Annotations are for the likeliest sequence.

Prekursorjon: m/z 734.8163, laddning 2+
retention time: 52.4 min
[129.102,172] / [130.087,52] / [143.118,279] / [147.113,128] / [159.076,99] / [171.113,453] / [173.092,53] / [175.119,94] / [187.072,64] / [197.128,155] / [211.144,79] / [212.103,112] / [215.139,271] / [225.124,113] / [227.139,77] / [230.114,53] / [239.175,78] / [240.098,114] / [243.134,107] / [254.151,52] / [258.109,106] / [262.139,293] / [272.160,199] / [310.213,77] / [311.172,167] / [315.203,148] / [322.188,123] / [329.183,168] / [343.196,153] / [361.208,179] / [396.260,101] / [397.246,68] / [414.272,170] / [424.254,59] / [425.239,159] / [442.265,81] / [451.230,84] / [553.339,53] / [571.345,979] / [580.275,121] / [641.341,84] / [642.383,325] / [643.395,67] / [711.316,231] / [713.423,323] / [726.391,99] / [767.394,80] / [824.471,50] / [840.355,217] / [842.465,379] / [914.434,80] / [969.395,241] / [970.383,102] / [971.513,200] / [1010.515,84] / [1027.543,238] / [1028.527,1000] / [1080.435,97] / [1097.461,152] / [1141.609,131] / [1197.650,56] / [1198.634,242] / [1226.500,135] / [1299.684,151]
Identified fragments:
- 175.119: y(1)
- 322.188: y(2)
- 451.230: y(3)
- 580.275: y(4)
- 711.316: y(5)
- 840.355: y(6)
- 969.395: y(7)
- 1097.461: y(8)
- 1226.500: y(9)
- 243.134: b(2)
- 1080.435: y(8)-NH3
- 225.124: b(2)-H2O
- 215.139: a(2)
Possible identities:
1. ELEQEEMEEFR (99%)
Modified residues: none | Molecular formula: C61H93N15O25S | Monoisotopic mass: 1467.6188 Da | Precursor mass error: -0.5 ppm | Cleavages seen: 9 of 10 | Source protein: Apolipoprotein M (A0A8P4K815) | Taxon: Dicentrarchus labrax | Measured neutral mass: 1467.618 Da | Order taken from the database: E1-L2
Probable second peptide in the scan: VATGLGQEAAPLVDK [z=2] - y(1) 147.113, b(2) 171.113, y(2) 262.139, b(3) 272.160, b(4) 329.183, y(3) 361.208, b(5) 442.265, y(5) 571.345, y(6) 642.383, y(7) 713.423, y(8) 842.465, y(10) 1027.543, y(12) 1197.650

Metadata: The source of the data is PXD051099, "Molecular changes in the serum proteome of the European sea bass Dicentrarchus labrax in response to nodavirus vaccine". Sampled organism(s): Dicentrarchus labrax. Experimental condition: material: blood serum. Protease used: trypsin. Note that the instrument was Orbitrap Exploris 480.